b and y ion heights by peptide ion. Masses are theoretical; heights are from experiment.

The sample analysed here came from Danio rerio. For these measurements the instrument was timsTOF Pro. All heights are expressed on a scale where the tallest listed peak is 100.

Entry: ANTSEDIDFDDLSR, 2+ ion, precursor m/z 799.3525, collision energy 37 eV
186.087 17 b2
262.151 69 y2
287.135 100 b3
374.167 37 b4
375.235 100 y3
490.262 94 y4
503.210 35 b5
605.289 50 y5
618.237 41 b6
731.321 69 b7
752.357 61 y6
846.348 20 b8
867.384 61 y7
980.468 65 y8
1095.495 50 y9
1224.538 59 y10
1311.570 22 y11
1412.618 46 y12

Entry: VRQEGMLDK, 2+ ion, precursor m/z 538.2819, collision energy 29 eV
256.177 13 b2
262.140 30 y2
375.224 40 y3
384.235 11 b3
506.264 11 y4
513.278 44 b4
563.286 23 y5
570.299 66 b5
692.328 12 y6
701.340 100 b6
814.424 40 b7
820.387 6 y7
929.451 40 b8
976.488 15 y8

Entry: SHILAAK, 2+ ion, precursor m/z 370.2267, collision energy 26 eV
218.150 37 y2
225.098 91 b2
289.187 100 y3
338.182 40 b3
402.271 60 y4
451.266 83 b4
515.355 37 y5
522.303 74 b5

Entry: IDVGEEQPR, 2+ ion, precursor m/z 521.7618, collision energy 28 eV
229.118 30 b2
272.172 51 y2
328.187 31 b3
400.230 26 y3
514.251 14 b5
529.273 46 y4
643.293 15 b6
658.315 43 y5
715.337 100 y6
771.352 19 b7
814.405 67 y7
929.432 38 y8

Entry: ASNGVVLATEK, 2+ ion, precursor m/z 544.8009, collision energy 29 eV
273.119 5 b3
276.155 44 y2
330.141 30 b4
377.203 53 y3
429.209 11 b5
448.240 97 y4
528.278 17 b6
561.324 82 y5
660.393 100 y6
759.461 36 y7
816.483 56 y8
930.525 10 y9
1017.557 10 y10

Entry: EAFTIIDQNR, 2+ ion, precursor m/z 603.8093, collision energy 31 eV
348.155 13 b3
417.220 33 y3
449.203 10 b4
532.247 15 y4
562.287 5 b5
645.331 100 y5
675.371 21 b6
758.416 35 y6
859.463 24 y7
1006.532 22 y8
1077.569 3 y9

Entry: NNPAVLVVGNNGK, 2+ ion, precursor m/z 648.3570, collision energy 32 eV
229.093 31 b2
318.177 31 y3
326.146 38 b3
397.183 96 b4
432.220 29 y4
489.242 53 y5
496.251 34 b5
588.310 63 y6
609.336 44 b6
687.378 100 y7
708.404 41 b7
800.462 57 y8
864.494 7 b9
899.531 31 y9
970.568 15 y10
1067.621 36 y11
1149.601 16 b12

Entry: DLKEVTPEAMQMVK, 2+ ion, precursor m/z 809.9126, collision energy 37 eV
229.118 41 b2
357.213 31 b3
377.222 43 y3
486.256 21 b4
505.280 20 y4
585.324 19 b5
636.321 18 y5
686.372 24 b6
707.358 10 y6
912.467 21 b8
933.453 100 y8
983.504 9 b9
1034.501 17 y9
1133.569 9 y10
1262.612 11 y11

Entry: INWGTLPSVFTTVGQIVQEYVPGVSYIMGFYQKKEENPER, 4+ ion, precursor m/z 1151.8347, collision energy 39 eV
414.214 10 b3
471.235 24 b4
515.270 37 y8^2
572.283 30 b5
685.367 100 b6
762.876 45 y12^2
968.520 41 b9
1009.986 47 y16^2
1115.588 35 b10
1136.557 52 y19^2
1216.636 9 b11
1267.623 43 y21^2
1317.684 48 b12
1332.144 35 y22^2
1396.173 19 y23^2
1445.708 33 y24^2
1594.790 37 y27^2

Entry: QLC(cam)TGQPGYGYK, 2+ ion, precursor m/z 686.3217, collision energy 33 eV
242.150 9 b2
310.176 12 y2
367.198 29 y3
402.181 13 b3
503.228 8 b4
530.261 7 y4
560.250 14 b5
587.282 19 y5
684.335 100 y6
688.308 6 b6
812.394 7 y7
842.383 2 b8
869.415 33 y8
970.463 20 y9
1005.446 5 b9
1062.467 4 b10
1130.494 27 y10
1243.578 5 y11